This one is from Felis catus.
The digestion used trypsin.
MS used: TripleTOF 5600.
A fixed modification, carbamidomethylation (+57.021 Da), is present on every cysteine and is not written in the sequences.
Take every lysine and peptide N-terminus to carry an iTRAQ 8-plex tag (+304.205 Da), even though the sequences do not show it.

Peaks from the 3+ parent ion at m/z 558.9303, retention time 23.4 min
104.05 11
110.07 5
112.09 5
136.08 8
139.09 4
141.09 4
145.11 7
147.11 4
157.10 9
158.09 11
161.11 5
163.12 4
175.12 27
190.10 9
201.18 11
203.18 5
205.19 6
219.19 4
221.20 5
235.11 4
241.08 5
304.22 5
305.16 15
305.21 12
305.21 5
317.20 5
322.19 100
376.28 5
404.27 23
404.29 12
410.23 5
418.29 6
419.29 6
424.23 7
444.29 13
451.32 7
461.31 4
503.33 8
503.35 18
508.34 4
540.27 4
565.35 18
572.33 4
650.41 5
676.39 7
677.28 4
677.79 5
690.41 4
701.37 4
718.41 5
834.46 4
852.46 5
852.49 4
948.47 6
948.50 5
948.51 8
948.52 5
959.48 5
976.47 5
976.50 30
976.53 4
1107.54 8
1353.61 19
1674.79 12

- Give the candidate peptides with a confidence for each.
  RQEEEMMDFR
Estimated probability: 99%

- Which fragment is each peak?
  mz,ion
104.05,M immonium
112.09,R-NH3 immonium
158.09,y1-NH3
175.12,y1
305.16,y2-NH3
305.21,cleaved tag
322.19,y2
424.23,b4^2
461.31,b1
690.41,a3
718.41,b3
948.51,a5
959.48,b5-NH3
976.50,b5
1107.54,b6
1353.61,b8
1674.79,precursor

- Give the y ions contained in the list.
  y1 and y2.

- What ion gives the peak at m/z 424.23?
  The ion observed at m/z 424.23 is b4^2. It represents the first 4 residues (RQEE), charge 2+.

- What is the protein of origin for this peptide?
  RAC-alpha serine/threonine-protein kinase (AKT1, A0A143RHU3), residues 112 to 121.

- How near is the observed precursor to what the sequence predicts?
  Theoretical m/z = 558.9342, thus error = -7.0 ppm.